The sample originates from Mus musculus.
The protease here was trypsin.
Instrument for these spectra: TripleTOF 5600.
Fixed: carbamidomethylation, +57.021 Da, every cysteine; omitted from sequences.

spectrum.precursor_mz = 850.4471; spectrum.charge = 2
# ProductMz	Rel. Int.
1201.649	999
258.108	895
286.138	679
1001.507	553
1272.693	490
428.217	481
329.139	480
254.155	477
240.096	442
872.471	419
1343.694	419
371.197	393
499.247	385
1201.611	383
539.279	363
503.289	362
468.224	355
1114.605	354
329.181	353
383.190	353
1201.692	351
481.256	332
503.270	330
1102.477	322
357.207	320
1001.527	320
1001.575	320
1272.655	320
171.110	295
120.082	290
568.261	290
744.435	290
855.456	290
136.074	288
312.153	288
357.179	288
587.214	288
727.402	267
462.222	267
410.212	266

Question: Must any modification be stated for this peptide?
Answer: No modification to report.

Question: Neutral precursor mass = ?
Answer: With 1.00728 as the proton mass, (m/z − 1.00728) × 2 = 1698.880 Da.

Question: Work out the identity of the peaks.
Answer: 1201.649 = y10+; 258.108 = internal EQ; 286.138 = b3+; 1272.693 = y11+; 428.217 = b5+; 240.096 = internal EQ-H2O; 872.471 = y7+; 1343.694 = y12+; 499.247 = b6+; 503.289 = y4+; 1114.605 = y9+; 329.181 = a4+; 357.207 = y3-NH3+; 1001.527 = y8+; 171.110 = b2+; 568.261 = b7-H2O+; 744.435 = y6+; 855.456 = y7-NH3+; 357.179 = b4+; 727.402 = y6-NH3+; 410.212 = b5-H2O+

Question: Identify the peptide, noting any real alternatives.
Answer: VADAAASLEQQLEQVK [firm]

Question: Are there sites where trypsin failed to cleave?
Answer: Zero.

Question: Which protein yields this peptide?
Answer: Golgin subfamily A member 3 (Golga3, P55937), residues 683 to 698.